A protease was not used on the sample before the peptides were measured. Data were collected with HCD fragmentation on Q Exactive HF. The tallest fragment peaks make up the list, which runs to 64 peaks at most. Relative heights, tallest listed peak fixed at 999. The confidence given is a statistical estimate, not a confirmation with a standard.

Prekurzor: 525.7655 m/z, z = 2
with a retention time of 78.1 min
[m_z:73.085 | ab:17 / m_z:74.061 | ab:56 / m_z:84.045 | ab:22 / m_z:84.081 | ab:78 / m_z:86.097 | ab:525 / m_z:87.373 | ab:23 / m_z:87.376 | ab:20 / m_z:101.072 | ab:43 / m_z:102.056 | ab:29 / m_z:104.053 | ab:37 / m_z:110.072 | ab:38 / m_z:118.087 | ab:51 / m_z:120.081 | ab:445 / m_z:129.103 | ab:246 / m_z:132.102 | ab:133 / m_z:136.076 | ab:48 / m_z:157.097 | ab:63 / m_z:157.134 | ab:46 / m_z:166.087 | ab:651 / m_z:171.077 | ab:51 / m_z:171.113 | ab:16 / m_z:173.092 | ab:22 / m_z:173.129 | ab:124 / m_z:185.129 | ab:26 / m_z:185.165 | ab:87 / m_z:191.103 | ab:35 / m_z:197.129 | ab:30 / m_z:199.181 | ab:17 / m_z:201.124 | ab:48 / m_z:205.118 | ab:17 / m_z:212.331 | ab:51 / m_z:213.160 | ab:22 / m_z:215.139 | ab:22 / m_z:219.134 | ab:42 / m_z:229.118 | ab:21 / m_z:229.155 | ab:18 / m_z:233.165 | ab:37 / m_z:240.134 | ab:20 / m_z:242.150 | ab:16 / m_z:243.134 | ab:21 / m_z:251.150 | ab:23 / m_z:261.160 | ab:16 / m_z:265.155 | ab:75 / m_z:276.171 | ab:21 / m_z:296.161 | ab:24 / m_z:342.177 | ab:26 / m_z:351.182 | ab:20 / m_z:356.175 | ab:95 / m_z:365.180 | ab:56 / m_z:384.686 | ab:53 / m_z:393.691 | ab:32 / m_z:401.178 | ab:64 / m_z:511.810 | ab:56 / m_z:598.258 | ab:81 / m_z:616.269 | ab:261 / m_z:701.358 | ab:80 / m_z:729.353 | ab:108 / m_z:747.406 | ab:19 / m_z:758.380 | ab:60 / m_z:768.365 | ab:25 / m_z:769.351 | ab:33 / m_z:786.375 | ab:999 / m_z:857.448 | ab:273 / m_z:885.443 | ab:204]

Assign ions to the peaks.
166.087 is y1, 265.155 is y2, 401.178 is b3, 616.269 is b6, 729.353 is b7, 365.180 is b7++, 786.375 is b8, 393.691 is b8++, 885.443 is b9, 598.258 is b6-H2O, 356.175 is b7-H2O++, 768.365 is b8-H2O, 769.351 is b8-NH3, 384.686 is b8-H2O++, 701.358 is a7, 758.380 is a8, 857.448 is a9, 129.103 is GV-CO internal, 157.097 is GV internal, 171.113 is LG internal, 197.129 is TL-H2O internal, 215.139 is TL internal, 74.061 is imm(T), 84.045 is imm(E-H2O), 86.097 is imm(L/I), 102.056 is imm(E), 120.081 is imm(F)

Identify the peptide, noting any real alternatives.
* REDGGTLGVF - 0.99

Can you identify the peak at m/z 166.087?
The peak at m/z 166.087 belongs to y1, i.e. the last residue (F), charge 1+.